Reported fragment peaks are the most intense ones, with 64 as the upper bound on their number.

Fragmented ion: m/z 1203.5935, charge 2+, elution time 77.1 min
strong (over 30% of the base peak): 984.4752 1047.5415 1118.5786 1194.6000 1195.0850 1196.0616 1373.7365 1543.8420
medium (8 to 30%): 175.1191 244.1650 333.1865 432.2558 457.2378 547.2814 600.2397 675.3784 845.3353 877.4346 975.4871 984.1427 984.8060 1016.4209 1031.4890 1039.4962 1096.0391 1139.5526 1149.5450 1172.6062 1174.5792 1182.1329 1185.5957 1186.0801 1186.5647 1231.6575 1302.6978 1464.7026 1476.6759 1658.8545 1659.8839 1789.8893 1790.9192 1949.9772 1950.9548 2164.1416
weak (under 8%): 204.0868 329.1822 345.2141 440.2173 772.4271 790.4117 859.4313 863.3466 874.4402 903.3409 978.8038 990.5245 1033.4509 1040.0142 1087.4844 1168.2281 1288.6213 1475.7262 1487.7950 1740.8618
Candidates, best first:
1. QSLQC(+57.02)MDGIAALAGISDKDVASR	almost certain
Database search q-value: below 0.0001 | Protein match: Elongation factor 1-delta (100117276, A0A7M7LIX1) | Protein positions: 211-233 | Organism: Nasonia vitripennis | Observed mass: 2405.172 Da | Residues whose order the peaks leave open: G8-I9, A21-S22
Identified fragments: 175.1191 y1, 329.1822 b3, 333.1865 y3, 432.2558 y4, 440.2173 b4-17, 457.2378 b4, 547.2814 y5, 600.2397 b5-17, 675.3784 y6, 772.4271 y16^2, 790.4117 y7, 845.3353 b7-18, 859.4313 y8-18, 863.3466 b7, 877.4346 y8, 903.3409 b8-17, 975.4871 y19^2, 990.5245 y9, 1016.4209 b9-17, 1033.4509 b9, 1039.4962 y20^2, 1047.5415 y10, 1096.0391 y21^2, 1118.5786 y11, 1139.5526 y22^2, 1194.6000 precursor-18^2, 1195.0850 precursor-17^2, 1231.6575 y12, 1288.6213 b12, 1302.6978 y13, 1373.7365 y14, 1543.8420 y16, 1658.8545 y17, 1789.8893 y18, 1949.9772 y19

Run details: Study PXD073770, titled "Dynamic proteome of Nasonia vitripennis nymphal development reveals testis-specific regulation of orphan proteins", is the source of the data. The specimen is from Nasonia vitripennis. The digestion used trypsin. Source instrument: Q Exactive HF.